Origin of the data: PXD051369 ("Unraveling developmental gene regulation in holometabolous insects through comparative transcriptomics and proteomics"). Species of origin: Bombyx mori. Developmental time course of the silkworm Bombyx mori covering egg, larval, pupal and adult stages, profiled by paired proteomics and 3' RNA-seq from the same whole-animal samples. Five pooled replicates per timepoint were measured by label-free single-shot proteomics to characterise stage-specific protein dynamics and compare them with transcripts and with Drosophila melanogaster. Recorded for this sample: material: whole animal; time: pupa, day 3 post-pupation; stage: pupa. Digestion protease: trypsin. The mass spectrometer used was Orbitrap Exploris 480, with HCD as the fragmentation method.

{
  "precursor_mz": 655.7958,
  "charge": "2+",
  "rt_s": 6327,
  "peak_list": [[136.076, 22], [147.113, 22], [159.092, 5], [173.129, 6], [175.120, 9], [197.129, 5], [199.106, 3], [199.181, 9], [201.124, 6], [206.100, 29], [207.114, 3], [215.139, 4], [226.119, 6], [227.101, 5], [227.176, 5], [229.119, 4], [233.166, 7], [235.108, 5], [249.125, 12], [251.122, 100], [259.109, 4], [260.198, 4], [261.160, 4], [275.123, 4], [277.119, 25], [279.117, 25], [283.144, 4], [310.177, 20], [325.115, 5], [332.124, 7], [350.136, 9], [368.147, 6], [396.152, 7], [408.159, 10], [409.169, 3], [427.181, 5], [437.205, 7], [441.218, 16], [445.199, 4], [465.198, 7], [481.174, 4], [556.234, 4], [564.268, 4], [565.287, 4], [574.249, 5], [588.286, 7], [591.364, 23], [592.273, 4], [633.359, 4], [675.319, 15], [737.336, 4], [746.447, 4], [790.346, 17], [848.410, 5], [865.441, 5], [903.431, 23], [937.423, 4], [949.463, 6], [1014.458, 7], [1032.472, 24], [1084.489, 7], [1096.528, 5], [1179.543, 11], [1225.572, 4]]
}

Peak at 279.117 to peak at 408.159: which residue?
Gap: 129.042 | Match: glutamate (E) | Residue mass: 129.043

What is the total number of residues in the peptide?
It has 10 residues.

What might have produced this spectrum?
MFELDSFMYK
Confidence: very high, 99%

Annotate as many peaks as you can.
147.113 [y1 +K], 310.177 [y2 +Y], 441.218 [y3 +M], 588.286 [y4 +F], 675.319 [y5 +S], 790.346 [y6 +D], 903.431 [y7 +L], 1032.472 [y8 +E], 1179.543 [y9 +F], 279.117 [b2 +MF], 408.159 [b3 +E], 1014.458 [y8-H2O], 251.122 [a2], 201.124 [internal LD-CO], 207.114 [internal SF-CO], 229.119 [internal LD], 235.108 [internal SF], 249.125 [internal FE-CO], 259.109 [internal FE-H2O], 277.119 [internal FE], 332.124 [internal DSF-H2O], 350.136 [internal DSF], 481.174 [internal DSFM], 136.076 [imm Y]

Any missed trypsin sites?
None.

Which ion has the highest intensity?
The m/z 251.122 peak is a2, meaning the first 2 residues (MF), charge 1+, minus CO.